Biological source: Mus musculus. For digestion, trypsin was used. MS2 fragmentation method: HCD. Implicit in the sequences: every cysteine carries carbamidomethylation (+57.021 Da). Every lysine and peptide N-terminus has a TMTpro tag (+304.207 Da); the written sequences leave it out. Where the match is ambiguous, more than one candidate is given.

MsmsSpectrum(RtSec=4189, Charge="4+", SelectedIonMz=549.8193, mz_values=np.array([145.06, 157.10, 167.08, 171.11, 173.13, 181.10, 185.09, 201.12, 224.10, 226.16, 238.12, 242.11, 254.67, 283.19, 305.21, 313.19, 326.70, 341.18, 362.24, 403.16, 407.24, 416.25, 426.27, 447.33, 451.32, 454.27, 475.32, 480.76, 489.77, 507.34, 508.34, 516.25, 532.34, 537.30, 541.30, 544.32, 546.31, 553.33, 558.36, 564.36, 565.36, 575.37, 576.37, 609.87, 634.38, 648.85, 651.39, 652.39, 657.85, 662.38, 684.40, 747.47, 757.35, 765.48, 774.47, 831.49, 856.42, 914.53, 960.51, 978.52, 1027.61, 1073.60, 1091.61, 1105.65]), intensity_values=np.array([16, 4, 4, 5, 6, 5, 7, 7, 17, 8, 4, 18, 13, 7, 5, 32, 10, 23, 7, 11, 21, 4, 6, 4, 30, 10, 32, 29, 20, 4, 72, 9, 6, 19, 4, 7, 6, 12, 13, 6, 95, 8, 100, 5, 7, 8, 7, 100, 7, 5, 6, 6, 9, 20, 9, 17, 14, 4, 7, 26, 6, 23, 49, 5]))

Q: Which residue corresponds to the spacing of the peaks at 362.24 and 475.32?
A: Delta = 113.08; match: leucine or isoleucine (L/I) (residue mass 113.08).

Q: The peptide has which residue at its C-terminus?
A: Lysine (K).

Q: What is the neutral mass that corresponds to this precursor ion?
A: Neutral mass = 4 × (m/z − 1.00728) = 2195.248 Da.

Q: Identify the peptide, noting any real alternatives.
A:
1. GLTPTGM(+15.99)LPSGVLSGGK, 0.99

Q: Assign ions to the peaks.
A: 145.06 = int(SG), 157.10 = int(GV), 167.08 = int(PS-H2O), 173.13 = int(LS-CO), 185.09 = int(PS), 201.12 = int(LS), 224.10 = int(PSG-H2O), 226.16 = y1++, 242.11 = int(PSG), 254.67 = y2++, 283.19 = y3++, 305.21 = cleaved tag, 326.70 = y4++, 341.18 = int(PSGV), 362.24 = b1, 403.16 = int(PTGM(+15.99)), 447.33 = a2, 451.32 = y1, 454.27 = int(PSGVL), 475.32 = b2, 508.34 = y2, 516.25 = int(PTGM(+15.99)L), 541.30 = int(PSGVLS), 544.32 = y9-H2O++, 553.33 = y9++, 558.36 = b3-H2O, 565.36 = y3, 576.37 = b3, 609.87 = y10++, 634.38 = y4-H2O, 652.39 = y4, 747.47 = y5-H2O, 765.48 = y5, 774.47 = b5, 831.49 = b6, 914.53 = b7-CH4SO, 960.51 = b7-H2O, 978.52 = b7, 1027.61 = b8-CH4SO, 1073.60 = b8-H2O, 1091.61 = b8, 1105.65 = y9